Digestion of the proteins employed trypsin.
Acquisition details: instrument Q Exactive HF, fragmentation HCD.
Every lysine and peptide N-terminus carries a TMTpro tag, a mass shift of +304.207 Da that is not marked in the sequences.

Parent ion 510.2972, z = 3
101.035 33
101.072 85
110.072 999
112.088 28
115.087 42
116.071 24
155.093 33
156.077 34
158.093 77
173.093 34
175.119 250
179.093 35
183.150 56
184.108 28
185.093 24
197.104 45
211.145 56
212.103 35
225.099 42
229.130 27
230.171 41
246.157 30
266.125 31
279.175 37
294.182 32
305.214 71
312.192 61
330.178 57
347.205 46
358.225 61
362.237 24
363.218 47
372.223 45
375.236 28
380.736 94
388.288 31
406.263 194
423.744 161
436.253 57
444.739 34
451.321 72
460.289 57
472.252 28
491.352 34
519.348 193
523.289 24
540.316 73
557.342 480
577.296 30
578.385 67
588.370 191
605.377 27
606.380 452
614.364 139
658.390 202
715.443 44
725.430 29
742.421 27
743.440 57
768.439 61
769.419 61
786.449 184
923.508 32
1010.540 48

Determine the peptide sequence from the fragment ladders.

Precursor neutral mass is 1527.870 Da (m/z 510.2972, charge state 3+).

The y series is read from the C-terminus and starts from water plus a proton (19.018):
y1 175.119: +156.101 = R
y2 246.157: +71.038 = A
y3 347.205: +101.048 = T
y4 460.289: +113.084 = L/I
y5 557.342: +97.053 = P
y6 658.390: +101.048 = T
y7 786.449: +128.059 = Q
y8 923.508: +137.059 = H
y9 1010.540: +87.032 = S
Step from the final y ion to the whole peptide (MH+): 518.34 = a gap that fits L/I + T, after taking off the terminal +304.21 (order open)

Stepping through the b ions from the N-terminus, beginning from a proton (1.007):
b1 406.263: +405.256 = T with the terminal +304.21
b2 519.348: +113.085 = L/I
b3 606.380: +87.032 = S
b4 743.440: +137.060 = H

The peptide assignment is TLSHQTPLTAR, for which the calculated mass is 1527.869 Da. The mass differences alone cannot distinguish L from I.

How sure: 99%
What each peak is:
Imm-H: 110.072
y5: 557.342
b3: 606.380
y1: 175.119
y6: 658.390
b1: 406.263
b2: 519.348
b3-H2O: 588.370
y7: 786.449
Imm-Q: 101.072
y1-NH3: 158.093
y5-NH3: 540.316
tag ion: 305.214
a3: 578.385
y7-NH3: 769.419
int TPL: 312.192
y7-H2O: 768.439
y3-NH3: 330.178
b4: 743.440
y4: 460.289
b5++: 436.253
int PL-CO: 183.150
int PL: 211.145
y9: 1010.540
b4-H2O++: 363.218
y3: 347.205
b4++: 372.223
int SH-CO: 197.104
a4: 715.443
int SH: 225.099
y5++: 279.175
a2: 491.352
int TA: 173.093
int TPL-H2O: 294.182
y8: 923.508
int HQ: 266.125
y2: 246.157
b4-H2O: 725.430
Imm-R-NH3: 112.088
y2-NH3: 229.130